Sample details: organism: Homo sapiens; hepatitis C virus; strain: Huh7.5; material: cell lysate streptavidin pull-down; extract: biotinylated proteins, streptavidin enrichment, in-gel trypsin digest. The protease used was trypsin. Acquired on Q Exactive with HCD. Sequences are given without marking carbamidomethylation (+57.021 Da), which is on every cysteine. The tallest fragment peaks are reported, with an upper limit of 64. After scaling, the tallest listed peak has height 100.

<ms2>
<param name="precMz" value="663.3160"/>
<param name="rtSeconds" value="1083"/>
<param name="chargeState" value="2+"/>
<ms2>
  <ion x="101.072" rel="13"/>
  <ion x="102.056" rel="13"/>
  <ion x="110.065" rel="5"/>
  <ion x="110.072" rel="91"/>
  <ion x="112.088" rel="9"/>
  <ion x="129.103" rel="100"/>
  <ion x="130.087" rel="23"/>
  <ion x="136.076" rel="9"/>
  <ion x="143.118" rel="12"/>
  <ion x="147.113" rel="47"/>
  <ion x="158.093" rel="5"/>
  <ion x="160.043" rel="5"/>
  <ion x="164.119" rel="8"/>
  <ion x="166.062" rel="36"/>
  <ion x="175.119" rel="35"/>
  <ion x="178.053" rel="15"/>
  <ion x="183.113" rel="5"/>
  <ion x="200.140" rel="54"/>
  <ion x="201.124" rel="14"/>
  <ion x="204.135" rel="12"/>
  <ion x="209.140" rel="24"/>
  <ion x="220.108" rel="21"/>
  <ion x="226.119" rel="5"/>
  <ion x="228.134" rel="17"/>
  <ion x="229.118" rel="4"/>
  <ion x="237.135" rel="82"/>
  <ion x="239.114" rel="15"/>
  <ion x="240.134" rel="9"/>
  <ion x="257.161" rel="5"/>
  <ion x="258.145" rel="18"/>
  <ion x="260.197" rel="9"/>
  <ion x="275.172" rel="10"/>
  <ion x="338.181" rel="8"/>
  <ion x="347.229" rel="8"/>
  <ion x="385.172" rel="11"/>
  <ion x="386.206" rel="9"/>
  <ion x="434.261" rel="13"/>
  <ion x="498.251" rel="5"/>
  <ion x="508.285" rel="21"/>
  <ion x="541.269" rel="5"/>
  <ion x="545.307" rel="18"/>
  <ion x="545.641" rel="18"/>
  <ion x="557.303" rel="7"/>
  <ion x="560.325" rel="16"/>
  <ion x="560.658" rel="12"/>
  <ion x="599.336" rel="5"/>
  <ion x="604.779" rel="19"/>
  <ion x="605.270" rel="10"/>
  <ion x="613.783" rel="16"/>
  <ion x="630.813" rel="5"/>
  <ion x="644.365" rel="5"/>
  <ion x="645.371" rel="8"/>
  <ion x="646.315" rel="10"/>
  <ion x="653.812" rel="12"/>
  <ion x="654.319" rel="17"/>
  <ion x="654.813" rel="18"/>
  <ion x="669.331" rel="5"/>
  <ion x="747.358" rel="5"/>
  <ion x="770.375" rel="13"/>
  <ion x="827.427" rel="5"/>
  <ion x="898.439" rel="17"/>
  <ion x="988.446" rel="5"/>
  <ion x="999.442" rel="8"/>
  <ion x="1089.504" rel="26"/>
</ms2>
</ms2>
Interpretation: VHTGFDQHEQK
Conf.: very strong, 99%
Mass error: +1.1 ppm
Bonds covered: 7 of 10
From protein: Serine/threonine-protein kinase PAK 4 (PAK4, O96013)
Protein positions: 21-31
Order taken from the database: G4-D6, H8-E9
Peak assignments:
y1 147.11
y2 275.17
y4 541.27
y5 669.33
y8 988.45
y9 1089.50
y10++ 613.78
b2 237.14
b3 338.18
y1-H2O 129.10
y1-NH3 130.09
y2-H2O 257.16
y2-NH3 258.15
y3-H2O 386.21
y10-H2O++ 604.78
y10-NH3++ 605.27
a2 209.14
precursor-H2O++ 654.32
precursor-NH3++ 654.81
imm Q 101.07
imm E 102.06
imm H 110.07